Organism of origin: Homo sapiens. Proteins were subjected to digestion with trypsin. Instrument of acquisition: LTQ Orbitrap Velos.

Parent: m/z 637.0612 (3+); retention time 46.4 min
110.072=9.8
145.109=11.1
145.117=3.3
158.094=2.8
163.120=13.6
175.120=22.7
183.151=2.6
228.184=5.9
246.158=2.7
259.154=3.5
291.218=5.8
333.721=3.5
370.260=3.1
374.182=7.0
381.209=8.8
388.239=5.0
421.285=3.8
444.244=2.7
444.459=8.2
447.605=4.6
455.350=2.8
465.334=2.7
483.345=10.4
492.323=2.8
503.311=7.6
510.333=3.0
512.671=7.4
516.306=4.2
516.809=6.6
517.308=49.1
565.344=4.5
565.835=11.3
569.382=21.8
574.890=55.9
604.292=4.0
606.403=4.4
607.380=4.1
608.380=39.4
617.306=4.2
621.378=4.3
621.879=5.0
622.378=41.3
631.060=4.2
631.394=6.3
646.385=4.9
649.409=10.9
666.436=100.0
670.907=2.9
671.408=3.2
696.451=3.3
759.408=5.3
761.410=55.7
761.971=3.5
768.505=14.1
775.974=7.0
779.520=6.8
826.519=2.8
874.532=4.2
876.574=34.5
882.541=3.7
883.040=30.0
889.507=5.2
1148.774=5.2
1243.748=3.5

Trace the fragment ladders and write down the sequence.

The precursor ion at m/z 637.0612 carries charge 3+, so its neutral mass is 1908.162 Da.

Starting from water plus a proton (19.018), the y series reads from the C-terminus:
y1 175.120: +156.102 = R
y2 246.158: +71.038 = A
y ion 569.382: +323.224 = a gap of unknown composition
y ion 666.436: +97.054 = P
y ion 779.520: +113.084 = L/I
y ion 876.574: +97.054 = P
y ion 1148.774: +272.200 = K(+144.10)
Between the last y ion and the whole peptide (MH+): 760.40 = a gap of unknown composition

With a proton (1.007) as the starting point, the b ladder from the N-terminus reads:
b1 259.154: +258.147 = N with the terminal +144.10
b2 374.182: +115.028 = D
b3 646.385: +272.203 = K(+144.10)
b4 761.410: +115.025 = D
b ion 1243.748: +482.338 = a gap of unknown composition

These steps get as far as [+144.1021]-NDK[+144.1021]DK[+144.1021]PLP(323.224 Da)AR, leaving the gaps open. I and L are not distinguished.

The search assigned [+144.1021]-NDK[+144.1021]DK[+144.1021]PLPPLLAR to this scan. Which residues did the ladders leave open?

323.224 = PLL (calculated 323.221)
Whole peptide: calculated 1908.152 Da, measured 1908.162.

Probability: 99%
Fragment matches: 158.094 (y1-17) | 175.120 (y1) | 246.158 (y2) | 259.154 (b1) | 333.721 (y6(2+)) | 370.260 (internal K[+144.1021]P) | 374.182 (b2) | 381.209 (b4(2+)) | 421.285 (internal LPPL) | 483.345 (internal K[+144.1021]PL) | 492.323 (internal PPLLA) | 512.671 (y11(3+)) | 517.308 (b5(2+)) | 565.835 (b6(2+)) | 569.382 (y5) | 574.890 (y9(2+)) | 622.378 (b7(2+)) | 631.060 (precursor-18(3+)) | 631.394 (precursor-17(3+)) | 646.385 (b3) | 649.409 (y6-17) | 666.436 (y6) | 670.907 (b8(2+)) | 671.408 (b8(2+) isotope) | 761.410 (b4) | 768.505 (y11(2+)) | 775.974 (b10(2+)) | 779.520 (y7) | 876.574 (y8) | 1148.774 (y9) | 1243.748 (b7)